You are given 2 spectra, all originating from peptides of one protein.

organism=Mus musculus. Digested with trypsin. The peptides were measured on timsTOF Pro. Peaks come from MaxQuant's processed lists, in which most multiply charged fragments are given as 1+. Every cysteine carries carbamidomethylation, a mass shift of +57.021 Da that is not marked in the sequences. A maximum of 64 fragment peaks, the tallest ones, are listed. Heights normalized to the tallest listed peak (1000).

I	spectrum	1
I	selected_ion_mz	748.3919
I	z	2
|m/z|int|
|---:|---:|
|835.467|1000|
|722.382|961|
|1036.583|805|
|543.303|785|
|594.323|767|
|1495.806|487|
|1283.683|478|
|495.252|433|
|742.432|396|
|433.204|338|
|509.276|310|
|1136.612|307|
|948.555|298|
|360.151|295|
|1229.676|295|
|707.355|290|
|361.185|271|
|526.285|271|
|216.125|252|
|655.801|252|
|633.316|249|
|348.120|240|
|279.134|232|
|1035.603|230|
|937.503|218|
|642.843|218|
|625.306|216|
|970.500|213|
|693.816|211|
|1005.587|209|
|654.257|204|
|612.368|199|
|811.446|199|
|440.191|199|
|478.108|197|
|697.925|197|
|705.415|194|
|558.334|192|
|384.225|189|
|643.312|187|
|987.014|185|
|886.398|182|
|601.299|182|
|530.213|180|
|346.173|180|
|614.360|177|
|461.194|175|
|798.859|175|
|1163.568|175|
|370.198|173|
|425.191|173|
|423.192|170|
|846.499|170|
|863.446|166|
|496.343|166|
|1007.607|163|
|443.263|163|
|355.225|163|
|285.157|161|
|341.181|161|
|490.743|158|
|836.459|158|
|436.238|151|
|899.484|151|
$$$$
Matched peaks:
int PFT 346.173
b3 360.151
int VNF 361.185
int PFTS 433.204
y4 495.252
y5 594.323
b6-H2O 643.312
y6 722.382
y7 835.467
y8 948.555
y9 1035.603
y10 1136.612
y11 1283.683
Matches: {"DPFTSLIQVNFSK": 0.99}

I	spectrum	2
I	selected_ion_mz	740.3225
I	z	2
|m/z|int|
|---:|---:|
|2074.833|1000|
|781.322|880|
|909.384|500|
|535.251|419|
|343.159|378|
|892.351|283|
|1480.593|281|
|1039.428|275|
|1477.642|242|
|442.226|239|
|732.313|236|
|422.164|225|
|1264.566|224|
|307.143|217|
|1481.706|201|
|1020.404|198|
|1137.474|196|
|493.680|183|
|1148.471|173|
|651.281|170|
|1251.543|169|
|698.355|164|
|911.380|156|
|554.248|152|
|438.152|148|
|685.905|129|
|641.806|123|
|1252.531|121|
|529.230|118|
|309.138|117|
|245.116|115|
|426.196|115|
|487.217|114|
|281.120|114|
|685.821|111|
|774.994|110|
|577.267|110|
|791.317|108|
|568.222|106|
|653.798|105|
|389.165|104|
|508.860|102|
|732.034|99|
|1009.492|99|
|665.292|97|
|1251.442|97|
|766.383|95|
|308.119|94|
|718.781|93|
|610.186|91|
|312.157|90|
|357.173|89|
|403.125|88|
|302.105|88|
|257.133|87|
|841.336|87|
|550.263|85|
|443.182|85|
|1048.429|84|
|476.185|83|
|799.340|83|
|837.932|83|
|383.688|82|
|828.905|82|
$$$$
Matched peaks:
y2 307.143
b3 343.159
int VEQ 357.173
y3 422.164
b4 442.226
y4 535.251
b5-NH3 554.248
y6 781.322
y7-NH3 892.351
y7 909.384
y8-H2O 1020.404
y9 1137.474
y10 1251.543
Matches: {"DINVEQMDIDCK": 0.99}

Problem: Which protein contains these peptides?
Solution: Dynein axonemal heavy chain 17 (Dnah17, Q69Z23).